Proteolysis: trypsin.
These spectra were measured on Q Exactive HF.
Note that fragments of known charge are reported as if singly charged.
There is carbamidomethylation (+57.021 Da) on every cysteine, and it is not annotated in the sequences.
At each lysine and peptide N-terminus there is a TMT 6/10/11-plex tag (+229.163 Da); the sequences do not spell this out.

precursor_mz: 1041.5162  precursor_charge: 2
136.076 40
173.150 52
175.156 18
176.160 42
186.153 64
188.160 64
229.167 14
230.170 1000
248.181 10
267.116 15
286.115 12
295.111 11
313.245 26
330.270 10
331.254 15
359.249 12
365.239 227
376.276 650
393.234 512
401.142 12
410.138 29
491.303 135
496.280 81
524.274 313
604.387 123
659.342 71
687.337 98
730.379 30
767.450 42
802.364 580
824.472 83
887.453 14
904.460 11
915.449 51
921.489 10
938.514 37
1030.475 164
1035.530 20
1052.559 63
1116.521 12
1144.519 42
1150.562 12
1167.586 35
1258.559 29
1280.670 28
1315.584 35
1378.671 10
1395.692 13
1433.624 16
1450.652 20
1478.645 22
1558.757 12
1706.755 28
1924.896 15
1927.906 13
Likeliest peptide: YMYDIDNNGYLDK [almost certain]
Molecular formula: C88[13C]8H142N18[15N]2O29S
Calculated monoisotopic mass: 2081.0181 Da
Error: -0.1 ppm
Explained intensity: 92%
Cleavages seen: 12 of 12
Labelled peaks: tag ion (230.170), y1 (376.276), b4 (802.364), b1 (393.234), b2 (524.274), a1 (365.239), b6 (1030.475), y2 (491.303), y3 (604.387), b3 (687.337), y5 (824.472), a2 (496.280), a3 (659.342), y7 (1052.559), b5 (915.449), y4 (767.450), b7 (1144.519), immonium Y (136.076), y6 (938.514), b9 (1315.584), y8 (1167.586), int. MYD (410.138), b8 (1258.559), y9 (1280.670), b12 (1706.755), b10 (1478.645), a10 (1450.652), y7-NH3 (1035.530), int. MY-CO (267.116), a5 (887.453), y10 (1395.692), int. DNNG (401.142), y8-NH3 (1150.562), y11 (1558.757), int. NNG (286.115), y1-NH3 (359.249), a7 (1116.521), int. MY (295.111), y6-NH3 (921.489), y10-NH3 (1378.671)